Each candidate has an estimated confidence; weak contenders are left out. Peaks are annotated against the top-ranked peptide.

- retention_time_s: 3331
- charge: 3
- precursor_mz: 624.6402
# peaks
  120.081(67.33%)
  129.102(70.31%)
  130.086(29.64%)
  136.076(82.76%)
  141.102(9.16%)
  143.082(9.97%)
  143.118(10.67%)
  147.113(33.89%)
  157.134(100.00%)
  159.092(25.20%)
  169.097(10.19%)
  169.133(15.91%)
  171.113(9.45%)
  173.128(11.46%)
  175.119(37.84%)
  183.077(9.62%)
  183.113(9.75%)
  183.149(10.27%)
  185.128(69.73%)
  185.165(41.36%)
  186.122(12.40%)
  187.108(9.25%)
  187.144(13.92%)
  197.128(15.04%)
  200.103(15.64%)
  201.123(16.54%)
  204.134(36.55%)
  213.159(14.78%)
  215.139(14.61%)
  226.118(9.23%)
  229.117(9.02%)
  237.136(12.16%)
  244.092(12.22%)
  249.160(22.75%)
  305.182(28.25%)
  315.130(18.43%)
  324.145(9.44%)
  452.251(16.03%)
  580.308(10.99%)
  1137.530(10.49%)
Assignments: 147.113: y1 +K, 204.134: y2 +G, 305.182: y3 +T, 452.251: y4 +F, 580.308: y6 +GA, 1137.530: y10, 185.128: b2 +LA, 129.102: y1-H2O, 130.086: y1-NH3, 186.122: y2-H2O, 187.108: y2-NH3, 157.134: a2, 143.082: internal AA, 200.103: internal AQ, 237.136: internal VH, 244.092: internal QD, 315.130: internal AQD, 324.145: internal HW, 120.081: imm(F), 159.092: imm(W)
Suggested sequence: LAAQDVHWENQGAFTGK
ID confidence: 90%
PTMs: none; Precursor error: +1.4 ppm; Explained intensity: 61%; Precursor neutral mass: 1870.899 Da

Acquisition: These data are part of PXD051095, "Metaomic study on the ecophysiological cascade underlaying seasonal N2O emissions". Bead-beating in TEAB/NaDOC/B-PER, TCA precipitation, urea, DTT/IAA, trypsin digestion, HLB SPE; nanoLC C18 150-min gradient on Q Exactive Plus, DDA top10 HCD. The sample: organism: wastewater treatment plant microbial community; extract: total protein, tryptic peptides. Protease for the digest: trypsin. Run on Q Exactive Plus, fragmented with HCD.